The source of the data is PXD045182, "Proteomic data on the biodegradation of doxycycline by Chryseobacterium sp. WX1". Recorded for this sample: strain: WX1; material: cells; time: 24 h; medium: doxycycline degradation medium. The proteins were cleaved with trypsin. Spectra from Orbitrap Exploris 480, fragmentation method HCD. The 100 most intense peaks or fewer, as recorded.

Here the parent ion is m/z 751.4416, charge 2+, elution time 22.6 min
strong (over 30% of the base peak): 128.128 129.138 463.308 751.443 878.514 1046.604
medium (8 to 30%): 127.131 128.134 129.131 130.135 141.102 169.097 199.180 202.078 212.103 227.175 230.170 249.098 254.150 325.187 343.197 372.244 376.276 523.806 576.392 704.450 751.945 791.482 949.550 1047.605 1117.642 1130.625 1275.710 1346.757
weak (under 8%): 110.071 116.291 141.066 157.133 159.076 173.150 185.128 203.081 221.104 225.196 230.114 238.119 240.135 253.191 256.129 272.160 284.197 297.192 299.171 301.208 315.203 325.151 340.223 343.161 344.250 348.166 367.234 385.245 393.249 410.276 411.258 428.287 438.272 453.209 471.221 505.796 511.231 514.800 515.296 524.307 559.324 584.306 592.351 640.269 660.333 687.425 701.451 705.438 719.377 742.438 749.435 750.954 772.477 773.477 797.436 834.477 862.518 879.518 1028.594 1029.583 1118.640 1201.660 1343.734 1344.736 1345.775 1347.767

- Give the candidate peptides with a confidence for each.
  ILGTAPASSQLSK(tmt)
Probability: 0.99
Not ruled out: none

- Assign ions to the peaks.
  y8 = 1046.604, precursor++ = 751.443, y2 = 463.308, reporter = 128.128, reporter = 129.138, y6 = 878.514, reporter = 130.135, y3 = 576.392, y8++ = 523.806, reporter = 128.134, intact tag = 230.170, y5 = 791.482, y1 = 376.276, a2 = 199.180, reporter = 129.131, reporter = 127.131, y7 = 949.550, y8 isotope = 1047.605, b2 = 227.175, y4 = 704.450, precursor++ isotope = 751.945, int. AP = 169.097, int. LGT-H2O = 254.150, y9 = 1117.642, int. LGTA = 343.197, int. GTA-H2O = 212.103, int. AP-CO = 141.102, y11 = 1275.710, int. PAS = 256.129, b4-H2O = 367.234, int. PASSQ = 471.221, b3 = 284.197, y8-H2O = 1028.594, y9++ = 559.324, int. GTA = 230.114, int. LGT = 272.160, y8-H2O++ = 514.800, y8++ isotope = 524.307, b5-H2O = 438.272, int. PASSQL = 584.306, int. GT = 159.076, b4 = 385.245, y6 isotope = 879.518, y10-NH3 = 1201.660, y8-NH3 = 1029.583, y4-NH3 = 687.425, y5-H2O = 773.477, int. APA = 240.135, int. PAS-H2O = 238.119, precursor-H2O++ = 742.438, y9 isotope = 1118.640, int. PASS = 343.161, int. GT-H2O = 141.066

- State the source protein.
  YjgP/YjgQ family permease (EU348_17720, A0A411DRB7, Chryseobacterium indologenes), residues 152 to 164 (not unique: other genes encoding it, 1).

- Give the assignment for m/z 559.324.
  m/z 559.324 is due to y9++, that is, the last 9 residues (APASSQLSK), charge 2+.

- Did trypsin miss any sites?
  The peptide contains none.

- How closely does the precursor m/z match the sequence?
  The calculated value is m/z 751.4430, and the resulting error is -1.9 ppm.